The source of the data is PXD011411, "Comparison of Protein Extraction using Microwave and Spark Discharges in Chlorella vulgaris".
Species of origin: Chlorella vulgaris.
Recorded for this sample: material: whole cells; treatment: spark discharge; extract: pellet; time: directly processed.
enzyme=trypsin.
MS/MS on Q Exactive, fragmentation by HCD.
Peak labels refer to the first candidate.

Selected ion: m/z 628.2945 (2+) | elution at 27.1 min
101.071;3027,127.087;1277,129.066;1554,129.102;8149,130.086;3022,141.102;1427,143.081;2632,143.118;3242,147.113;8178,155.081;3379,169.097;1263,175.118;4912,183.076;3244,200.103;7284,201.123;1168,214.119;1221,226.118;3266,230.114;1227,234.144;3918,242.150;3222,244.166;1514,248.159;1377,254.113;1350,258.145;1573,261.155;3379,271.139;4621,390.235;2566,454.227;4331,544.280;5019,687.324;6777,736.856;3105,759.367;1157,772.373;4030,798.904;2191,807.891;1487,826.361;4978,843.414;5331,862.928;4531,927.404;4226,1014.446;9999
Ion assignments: 147.113 is y1; 248.159 is y2; 390.235 is y4; 826.361 is y8; 927.404 is y9; 1014.446 is y10; 129.066 is b2; 242.150 is b3; 129.102 is y1-18; 130.086 is y1-17; 101.071 is a2; 258.145 is internal-GIS
Leading candidate: AGISTSAM(+31.99)DAATK - fairly confident
Mods: dioxidation on M8
Formula: C49H86N14O22S
Calculated mass: 1254.5762 Da
Matched intensity: 37%
Bonds covered: 7 of 12
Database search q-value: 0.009
Protein: Uncharacterized protein (D9Q98_009537, A0A9D4YSM2)